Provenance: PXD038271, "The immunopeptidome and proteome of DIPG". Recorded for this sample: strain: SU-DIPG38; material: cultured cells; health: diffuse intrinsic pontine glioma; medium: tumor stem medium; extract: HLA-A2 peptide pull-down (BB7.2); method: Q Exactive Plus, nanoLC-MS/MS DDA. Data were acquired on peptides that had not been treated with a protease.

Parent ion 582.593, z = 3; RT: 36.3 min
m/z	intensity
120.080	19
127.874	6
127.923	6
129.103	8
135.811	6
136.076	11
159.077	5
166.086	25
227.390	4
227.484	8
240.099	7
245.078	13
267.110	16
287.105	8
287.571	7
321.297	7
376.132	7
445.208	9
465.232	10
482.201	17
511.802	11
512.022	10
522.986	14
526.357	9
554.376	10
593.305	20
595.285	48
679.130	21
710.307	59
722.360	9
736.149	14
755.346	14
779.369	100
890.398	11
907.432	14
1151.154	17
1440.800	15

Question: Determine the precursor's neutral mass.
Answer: A neutral mass of 1744.757 Da follows from (m/z − 1.00728) × 3.

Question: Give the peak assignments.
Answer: 166.086 = y1 | 593.305 = y5 | 722.360 = y6 | 779.369 = y7 | 907.432 = y8 | 267.110 = b2 | 482.201 = b5 | 595.285 = b6 | 710.307 = b7 | 755.346 = b14 2+ | 890.398 = y8-NH3 | 445.208 = y8-H2O 2+ | 159.077 = int. AS | 245.078 = int. DE | 120.080 = Imm-F

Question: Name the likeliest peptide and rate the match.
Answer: HEASGLDEQGEAREAF
Probability: 99%

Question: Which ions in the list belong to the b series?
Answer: b2, b5, b6, b7 and b14.